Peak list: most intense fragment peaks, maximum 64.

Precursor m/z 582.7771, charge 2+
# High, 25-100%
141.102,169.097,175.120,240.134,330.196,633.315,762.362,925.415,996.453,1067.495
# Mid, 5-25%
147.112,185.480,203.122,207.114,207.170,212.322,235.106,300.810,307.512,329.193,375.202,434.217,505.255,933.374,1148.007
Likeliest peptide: PAAYEQAQMR, 99%
PTMs: none
Elemental formula: C49H77N15O16S
From protein: B-cell receptor-associated protein (Bcap29, Q5XIU4)
Protein's organism: Rattus norvegicus
Precursor neutral mass: 1163.540 Da
Order not shown by the fragments: Q8-M9
Peaks accounted for:
141.102,a2
169.097,b2
175.120,y1
207.114,AY-CO internal
235.106,AY internal
240.134,b3
434.217,y3
505.255,y4
633.315,y5
762.362,y6
925.415,y7
996.453,y8
1067.495,y9

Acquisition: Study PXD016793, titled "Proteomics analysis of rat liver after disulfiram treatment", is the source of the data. Sample from Rattus norvegicus. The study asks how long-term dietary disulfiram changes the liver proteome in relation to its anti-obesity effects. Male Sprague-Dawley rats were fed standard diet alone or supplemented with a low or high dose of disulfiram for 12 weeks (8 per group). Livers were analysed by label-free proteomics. Experimental condition: strain: Sprague-Dawley; material: liver; treatment: none (standard diet alone); dose: 0 mg/kg body weight; medium: standard diet; time: 12 weeks. Proteins were cut into peptides with trypsin. The instrument in this experiment was Q Exactive; ions were fragmented by HCD.